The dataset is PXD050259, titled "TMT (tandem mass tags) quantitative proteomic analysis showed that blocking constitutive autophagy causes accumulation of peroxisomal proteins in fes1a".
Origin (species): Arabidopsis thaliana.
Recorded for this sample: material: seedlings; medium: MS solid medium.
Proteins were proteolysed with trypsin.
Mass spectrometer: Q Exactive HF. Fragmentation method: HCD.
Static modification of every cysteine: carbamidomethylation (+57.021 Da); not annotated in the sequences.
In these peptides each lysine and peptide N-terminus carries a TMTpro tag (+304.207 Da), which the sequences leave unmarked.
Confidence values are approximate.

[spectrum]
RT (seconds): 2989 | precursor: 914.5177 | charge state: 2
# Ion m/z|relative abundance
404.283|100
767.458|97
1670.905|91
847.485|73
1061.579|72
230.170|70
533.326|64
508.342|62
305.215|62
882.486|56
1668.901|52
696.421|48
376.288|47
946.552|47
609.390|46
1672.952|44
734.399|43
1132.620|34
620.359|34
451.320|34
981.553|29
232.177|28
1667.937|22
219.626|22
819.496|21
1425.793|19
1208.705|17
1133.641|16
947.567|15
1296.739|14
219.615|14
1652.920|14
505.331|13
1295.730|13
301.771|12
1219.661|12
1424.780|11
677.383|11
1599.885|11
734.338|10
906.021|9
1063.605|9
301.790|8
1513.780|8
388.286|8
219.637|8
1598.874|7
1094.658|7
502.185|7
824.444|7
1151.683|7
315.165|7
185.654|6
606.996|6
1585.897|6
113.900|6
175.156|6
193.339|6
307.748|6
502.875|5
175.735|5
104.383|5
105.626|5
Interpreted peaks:
| m/z | ion |
|---|---|
| 451.320 | y1 +K |
| 508.342 | y2 +G |
| 609.390 | y3 +T |
| 696.421 | y4 +S |
| 767.458 | y5 +A |
| 882.486 | y6 +D |
| 981.553 | y7 +V |
| 404.283 | b1 +V |
| 533.326 | b2 +E |
| 620.359 | b3 +S |
| 677.383 | b4 +G |
| 734.399 | b5 +G |
| 847.485 | b6 +L |
| 946.552 | b7 +V |
| 1061.579 | b8 +D |
| 1132.620 | b9 +A |
| 1133.641 | y9-H2O |
| 376.288 | a1 |
| 505.331 | a2 |
| 819.496 | a6 |
| 315.165 | internal SGGL |
| 305.215 | intact tag |
Proposed peptide: VESGGLVDASTGK [0.99]
Matched intensity: 61% | Bonds covered: 12 of 12 | Protein match: Chaperone protein ClpB1 (CLPB1, P42730) | Residues: 859-871 | Protein's organism: Arabidopsis thaliana | Precursor neutral mass: 1827.021 Da